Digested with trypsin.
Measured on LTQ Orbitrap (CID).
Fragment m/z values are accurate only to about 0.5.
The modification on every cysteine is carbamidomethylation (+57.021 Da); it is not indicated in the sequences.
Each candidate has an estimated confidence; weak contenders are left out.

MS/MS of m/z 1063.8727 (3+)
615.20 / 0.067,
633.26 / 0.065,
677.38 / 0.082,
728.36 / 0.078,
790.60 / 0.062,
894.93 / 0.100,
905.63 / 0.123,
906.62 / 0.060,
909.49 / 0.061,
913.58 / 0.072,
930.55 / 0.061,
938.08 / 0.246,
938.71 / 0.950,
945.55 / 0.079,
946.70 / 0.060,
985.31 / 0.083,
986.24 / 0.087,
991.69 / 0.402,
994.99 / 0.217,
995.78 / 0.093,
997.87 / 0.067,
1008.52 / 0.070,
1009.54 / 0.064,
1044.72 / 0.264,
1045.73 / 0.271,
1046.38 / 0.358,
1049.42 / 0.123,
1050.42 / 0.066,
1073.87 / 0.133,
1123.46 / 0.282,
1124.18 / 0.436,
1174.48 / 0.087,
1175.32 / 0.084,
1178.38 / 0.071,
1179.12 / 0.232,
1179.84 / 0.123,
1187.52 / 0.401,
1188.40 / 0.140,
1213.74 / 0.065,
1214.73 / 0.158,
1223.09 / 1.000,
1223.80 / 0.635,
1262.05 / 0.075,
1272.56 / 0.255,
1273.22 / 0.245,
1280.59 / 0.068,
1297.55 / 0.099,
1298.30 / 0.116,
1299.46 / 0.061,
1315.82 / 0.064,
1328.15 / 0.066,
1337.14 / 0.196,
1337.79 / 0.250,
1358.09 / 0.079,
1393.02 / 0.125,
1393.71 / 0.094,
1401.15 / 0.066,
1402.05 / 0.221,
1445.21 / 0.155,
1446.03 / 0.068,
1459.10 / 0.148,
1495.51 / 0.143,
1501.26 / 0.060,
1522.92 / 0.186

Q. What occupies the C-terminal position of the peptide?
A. It is lysine (K).

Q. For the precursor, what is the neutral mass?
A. Neutral mass = 3 × (m/z − 1.00728) = 3188.596 Da.

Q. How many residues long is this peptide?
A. 31 residues in total.

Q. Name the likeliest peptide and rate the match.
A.
* ISTSEEVAQVGTISANGDKQVGLDIAEAMQK, firm

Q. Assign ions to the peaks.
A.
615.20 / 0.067 unknown,
633.26 / 0.065 unknown,
677.38 / 0.082 y6,
728.36 / 0.078 unknown,
790.60 / 0.062 y7,
894.93 / 0.100 y17++,
905.63 / 0.123 y8,
906.62 / 0.060 y8 13C,
909.49 / 0.061 unknown,
913.58 / 0.072 unknown,
930.55 / 0.061 unknown,
938.08 / 0.246 y18++,
938.71 / 0.950 unknown,
945.55 / 0.079 b9,
946.70 / 0.060 b9 13C,
985.31 / 0.083 unknown,
986.24 / 0.087 unknown,
991.69 / 0.402 unknown,
994.99 / 0.217 y19++,
995.78 / 0.093 unknown,
997.87 / 0.067 unknown,
1008.52 / 0.070 b20++,
1009.54 / 0.064 unknown,
1044.72 / 0.264 unknown,
1045.73 / 0.271 unknown,
1046.38 / 0.358 unknown,
1049.42 / 0.123 unknown,
1050.42 / 0.066 unknown,
1073.87 / 0.133 y21++,
1123.46 / 0.282 y22++,
1124.18 / 0.436 unknown,
1174.48 / 0.087 y11,
1175.32 / 0.084 unknown,
1178.38 / 0.071 unknown,
1179.12 / 0.232 unknown,
1179.84 / 0.123 unknown,
1187.52 / 0.401 y23++,
1188.40 / 0.140 unknown,
1213.74 / 0.065 y24-H2O++,
1214.73 / 0.158 unknown,
1223.09 / 1.000 y24++,
1223.80 / 0.635 unknown,
1262.05 / 0.075 unknown,
1272.56 / 0.255 y25++,
1273.22 / 0.245 unknown,
1280.59 / 0.068 unknown,
1297.55 / 0.099 b13-H2O,
1298.30 / 0.116 unknown,
1299.46 / 0.061 unknown,
1315.82 / 0.064 b13,
1328.15 / 0.066 unknown,
1337.14 / 0.196 y26++,
1337.79 / 0.250 unknown,
1358.09 / 0.079 unknown,
1393.02 / 0.125 b28++,
1393.71 / 0.094 unknown,
1401.15 / 0.066 y27++,
1402.05 / 0.221 unknown,
1445.21 / 0.155 y28++,
1446.03 / 0.068 unknown,
1459.10 / 0.148 unknown,
1495.51 / 0.143 y29++,
1501.26 / 0.060 unknown,
1522.92 / 0.186 unknown

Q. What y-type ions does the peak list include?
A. y6, y7, y8, y11, y17, y18, y19, y21, y22, y23, y24, y25, y26, y27, y28 and y29.

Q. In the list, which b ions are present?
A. b9, b13, b20 and b28.

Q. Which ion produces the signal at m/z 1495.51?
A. The ion y29++ accounts for m/z 1495.51: the last 29 residues (TSEEVAQVGTISANGDKQVGLDIAEAMQK), charge 2+.